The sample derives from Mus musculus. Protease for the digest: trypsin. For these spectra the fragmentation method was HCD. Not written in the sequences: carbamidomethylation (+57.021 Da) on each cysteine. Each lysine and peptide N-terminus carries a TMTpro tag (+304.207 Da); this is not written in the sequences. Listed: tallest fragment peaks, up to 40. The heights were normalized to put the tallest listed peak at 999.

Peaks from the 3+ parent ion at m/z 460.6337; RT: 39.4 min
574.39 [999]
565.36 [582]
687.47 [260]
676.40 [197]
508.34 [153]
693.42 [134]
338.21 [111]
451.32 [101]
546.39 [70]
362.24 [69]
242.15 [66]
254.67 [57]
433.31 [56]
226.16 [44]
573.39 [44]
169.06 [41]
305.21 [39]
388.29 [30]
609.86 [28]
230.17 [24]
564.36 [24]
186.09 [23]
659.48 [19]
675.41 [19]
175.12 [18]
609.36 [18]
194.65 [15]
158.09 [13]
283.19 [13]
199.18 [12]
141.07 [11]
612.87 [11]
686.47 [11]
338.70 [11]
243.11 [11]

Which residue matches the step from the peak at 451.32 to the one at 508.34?
Spacing 57.02 -> glycine (G), residue mass 57.02.

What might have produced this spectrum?
GVIIQGGK - firm, 99%

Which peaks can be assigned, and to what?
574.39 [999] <b3>
565.36 [582] <y3>
687.47 [260] <b4>
676.40 [197] <y4-NH3>
508.34 [153] <y2>
693.42 [134] <y4>
338.21 [111] <unassigned>
451.32 [101] <y1>
546.39 [70] <a3>
362.24 [69] <b1>
242.15 [66] <int(IQ)>
254.67 [57] <y2²⁺>
433.31 [56] <a2>
226.16 [44] <y1²⁺>
573.39 [44] <unassigned>
169.06 [41] <unassigned>
305.21 [39] <cleaved tag>
388.29 [30] <unassigned>
609.86 [28] <unassigned>
230.17 [24] <unassigned>
564.36 [24] <unassigned>
186.09 [23] <int(QG)>
659.48 [19] <a4>
675.41 [19] <y4-H2O>
175.12 [18] <unassigned>
609.36 [18] <unassigned>
194.65 [15] <unassigned>
158.09 [13] <int(QG-CO)>
283.19 [13] <y3²⁺>
199.18 [12] <unassigned>
141.07 [11] <unassigned>
612.87 [11] <unassigned>
686.47 [11] <unassigned>
338.70 [11] <y4-NH3²⁺>
243.11 [11] <int(QGG)>

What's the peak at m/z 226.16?
m/z 226.16 is identified as y1²⁺, representing the last residue (K), charge 2+.

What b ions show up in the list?
b1, b3 and b4.